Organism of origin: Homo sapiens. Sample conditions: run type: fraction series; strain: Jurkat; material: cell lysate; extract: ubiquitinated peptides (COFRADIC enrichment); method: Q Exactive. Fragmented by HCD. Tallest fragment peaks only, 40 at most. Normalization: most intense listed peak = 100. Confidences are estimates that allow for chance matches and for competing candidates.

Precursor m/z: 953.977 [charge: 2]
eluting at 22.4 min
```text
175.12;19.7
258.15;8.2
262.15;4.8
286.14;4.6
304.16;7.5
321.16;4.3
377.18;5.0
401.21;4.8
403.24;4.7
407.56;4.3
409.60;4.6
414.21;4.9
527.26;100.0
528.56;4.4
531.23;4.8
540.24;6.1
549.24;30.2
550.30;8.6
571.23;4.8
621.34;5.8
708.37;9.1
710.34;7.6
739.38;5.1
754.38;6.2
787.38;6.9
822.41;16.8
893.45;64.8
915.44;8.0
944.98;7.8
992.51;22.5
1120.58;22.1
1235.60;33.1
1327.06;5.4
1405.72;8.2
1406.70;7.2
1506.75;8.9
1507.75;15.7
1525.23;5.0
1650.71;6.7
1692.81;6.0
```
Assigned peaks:
- y1, 175.12
- y2, 304.16
- y3, 403.24
- y4, 550.30
- y5, 621.34
- y6, 708.37
- b7, 787.38
- y7, 822.41
- y8, 893.45
- b8, 915.44
- p-H2O++, 944.98
- y9, 992.51
- y10, 1120.58
- y11, 1235.60
Putative IDs:
* (+42.01)-ITGETKDQVANSAFVER (0.60)
* ITGETK(+42.01)DQVANSAFVER (0.35)
Protein match: Heat shock protein HSP 90-alpha (HSP90AA1, P07900)
Residues: 494-510
Protein's organism: Homo sapiens
Neutral mass: 1905.939 Da